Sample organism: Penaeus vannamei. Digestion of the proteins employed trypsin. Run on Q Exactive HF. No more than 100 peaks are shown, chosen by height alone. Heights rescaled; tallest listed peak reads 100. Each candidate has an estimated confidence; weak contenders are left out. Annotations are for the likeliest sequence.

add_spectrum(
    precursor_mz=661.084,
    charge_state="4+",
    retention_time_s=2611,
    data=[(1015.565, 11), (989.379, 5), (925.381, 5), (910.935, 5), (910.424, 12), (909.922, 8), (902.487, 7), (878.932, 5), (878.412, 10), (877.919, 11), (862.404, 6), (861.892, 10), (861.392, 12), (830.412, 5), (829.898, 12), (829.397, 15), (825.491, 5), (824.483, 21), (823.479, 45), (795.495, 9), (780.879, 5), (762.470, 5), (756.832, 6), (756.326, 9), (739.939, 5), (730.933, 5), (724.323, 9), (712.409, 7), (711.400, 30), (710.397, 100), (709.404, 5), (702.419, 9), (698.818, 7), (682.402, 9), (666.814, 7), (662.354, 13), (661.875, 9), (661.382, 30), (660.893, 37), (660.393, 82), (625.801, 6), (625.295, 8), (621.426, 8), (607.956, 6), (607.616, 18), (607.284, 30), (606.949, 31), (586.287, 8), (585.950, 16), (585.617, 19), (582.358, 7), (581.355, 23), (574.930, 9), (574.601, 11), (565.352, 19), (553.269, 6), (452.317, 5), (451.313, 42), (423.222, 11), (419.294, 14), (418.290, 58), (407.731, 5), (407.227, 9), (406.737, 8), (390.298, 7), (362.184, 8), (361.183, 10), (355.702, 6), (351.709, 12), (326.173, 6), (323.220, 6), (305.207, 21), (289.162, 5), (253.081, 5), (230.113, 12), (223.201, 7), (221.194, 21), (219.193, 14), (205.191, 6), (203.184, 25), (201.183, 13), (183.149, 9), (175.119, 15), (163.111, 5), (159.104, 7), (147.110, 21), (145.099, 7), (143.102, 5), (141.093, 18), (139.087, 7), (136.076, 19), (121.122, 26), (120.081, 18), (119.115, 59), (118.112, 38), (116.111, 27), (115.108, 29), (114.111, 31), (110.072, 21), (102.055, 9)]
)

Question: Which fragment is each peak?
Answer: 451.313 (y1 +K[iTRAQ8plex]); 565.352 (y2 +N); 702.419 (y3 +H); 351.709 (y3 2+); 553.269 (y6 2+ +C[Carbamidomethyl]DQ); 625.295 (y8 2+ +GS); 698.818 (y9 2+ +M[Oxidation]); 756.326 (y10 2+ +D); 861.392 (y12 2+ +PL); 574.601 (y12 3+); 909.922 (y13 2+ +P); 606.949 (y13 3+); 418.290 (b1 +[iTRAQ8plex]-L); 581.355 (b2 +Y); 710.397 (b3 +E); 823.479 (b4 +L); 407.227 (y4-NH3 2+); 666.814 (y9-CH4SO 2+); 724.323 (y10-CH4SO 2+); 829.397 (y12-CH4SO 2+); 877.919 (y13-CH4SO 2+); 390.298 (a1); 682.402 (a3); 423.222 (int(PPLD)); 102.055 (imm(E)); 110.072 (imm(H)); 136.076 (imm(Y)); 114.111 (reporter); 115.108 (reporter); 116.111 (reporter); 118.112 (reporter); 119.115 (reporter); 121.122 (reporter); 407.731 (y4-NH3 2+ iso1); 419.294 (b1 iso1); 452.317 (y1 iso1); 574.930 (y12 3+ iso1); 582.358 (b2 iso1); 607.284 (y13 3+ iso1); 607.616 (y13 3+ iso2); 607.956 (y13 3+ iso3); 625.801 (y8 2+ iso1); 711.400 (b3 iso1); 712.409 (b3 iso2); 756.832 (y10 2+ iso1); 824.483 (b4 iso1); 825.491 (b4 iso2); 829.898 (y12-CH4SO 2+ iso1); 861.892 (y12 2+ iso1); 910.424 (y13 2+ iso1)

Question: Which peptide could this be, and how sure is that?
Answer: [iTRAQ8plex]-LYELPPLDM[Oxidation]GSC[Carbamidomethyl]DQHNK[iTRAQ8plex] (confident)

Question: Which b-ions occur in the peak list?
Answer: b1, b2, b3 and b4.

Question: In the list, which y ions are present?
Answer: y1, y2, y3, y6, y8, y9, y10, y12 and y13.

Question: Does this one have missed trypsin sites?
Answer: It has none.